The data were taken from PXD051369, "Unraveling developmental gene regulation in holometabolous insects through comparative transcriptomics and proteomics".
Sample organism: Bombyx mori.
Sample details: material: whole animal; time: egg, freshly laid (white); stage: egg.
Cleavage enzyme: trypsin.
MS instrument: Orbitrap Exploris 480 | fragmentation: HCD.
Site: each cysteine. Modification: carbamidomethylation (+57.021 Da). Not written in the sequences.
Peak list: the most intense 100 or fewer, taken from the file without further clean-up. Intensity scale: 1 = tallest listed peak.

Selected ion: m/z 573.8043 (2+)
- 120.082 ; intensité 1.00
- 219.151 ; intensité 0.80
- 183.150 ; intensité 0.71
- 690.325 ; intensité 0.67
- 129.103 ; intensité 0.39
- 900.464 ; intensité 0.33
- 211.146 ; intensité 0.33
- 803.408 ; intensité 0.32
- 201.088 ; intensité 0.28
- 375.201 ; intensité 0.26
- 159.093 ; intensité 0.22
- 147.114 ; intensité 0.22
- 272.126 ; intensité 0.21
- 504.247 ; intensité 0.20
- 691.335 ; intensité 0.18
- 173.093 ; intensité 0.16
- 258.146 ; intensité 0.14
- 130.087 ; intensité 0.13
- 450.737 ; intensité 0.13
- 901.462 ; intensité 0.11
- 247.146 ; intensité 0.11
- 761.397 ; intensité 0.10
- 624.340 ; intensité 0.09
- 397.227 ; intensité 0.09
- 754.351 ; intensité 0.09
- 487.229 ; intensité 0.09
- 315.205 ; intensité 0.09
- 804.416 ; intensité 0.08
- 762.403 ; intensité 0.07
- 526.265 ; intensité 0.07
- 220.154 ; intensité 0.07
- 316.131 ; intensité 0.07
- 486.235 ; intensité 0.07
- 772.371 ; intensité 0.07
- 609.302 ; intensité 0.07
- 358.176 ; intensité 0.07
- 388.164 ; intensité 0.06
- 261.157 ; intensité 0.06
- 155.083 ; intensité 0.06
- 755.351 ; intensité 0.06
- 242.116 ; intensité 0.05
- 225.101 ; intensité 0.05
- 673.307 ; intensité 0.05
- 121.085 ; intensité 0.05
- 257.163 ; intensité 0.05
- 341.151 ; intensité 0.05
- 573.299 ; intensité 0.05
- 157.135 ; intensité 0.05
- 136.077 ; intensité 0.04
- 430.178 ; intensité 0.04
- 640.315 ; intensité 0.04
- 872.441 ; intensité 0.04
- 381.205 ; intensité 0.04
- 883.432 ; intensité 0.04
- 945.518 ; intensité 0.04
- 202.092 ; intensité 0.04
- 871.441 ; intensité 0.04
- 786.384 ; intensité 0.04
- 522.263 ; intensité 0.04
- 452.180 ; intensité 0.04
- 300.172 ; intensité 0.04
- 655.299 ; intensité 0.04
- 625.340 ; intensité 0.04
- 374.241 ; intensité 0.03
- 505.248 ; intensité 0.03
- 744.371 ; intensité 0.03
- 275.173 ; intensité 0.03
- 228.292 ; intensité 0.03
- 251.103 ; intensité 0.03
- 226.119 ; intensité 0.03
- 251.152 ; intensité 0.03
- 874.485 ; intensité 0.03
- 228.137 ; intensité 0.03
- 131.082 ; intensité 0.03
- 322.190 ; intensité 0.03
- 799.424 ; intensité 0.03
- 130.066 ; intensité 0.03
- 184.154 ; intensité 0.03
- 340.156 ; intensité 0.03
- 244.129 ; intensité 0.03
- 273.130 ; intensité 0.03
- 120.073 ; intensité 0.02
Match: FVPLWENNK
Confidence in the match: confident, 99%
Intensity explained: 68%
Bonds covered: 7 of 8
Observed mass: 1145.594 Da
Order not fixed by the main ion series: F1-V2
What each peak is: 120.08: immonium F, 121.09: immonium F isotope, 129.10: y1-H2O, 130.09: y1-NH3, 147.11: y1, 159.09: immonium W, 183.15: int. PL-CO, 184.15: int. PL-CO isotope, 211.15: int. PL, 219.15: a2, 220.15: a2 isotope, 244.13: y2-NH3, 247.15: b2, 261.16: y2, 300.17: int. LW, 316.13: int. WE, 358.18: y3-NH3, 375.20: y3, 397.23: int. PLW, 430.18: int. WEN, 450.74: y7++, 486.24: y4-H2O, 504.25: y4, 505.25: y4 isotope, 640.32: int. PLWEN, 690.33: y5, 786.38: y6-NH3, 803.41: y6, 804.42: y6 isotope, 883.43: y7-NH3, 900.46: y7, 901.46: y7 isotope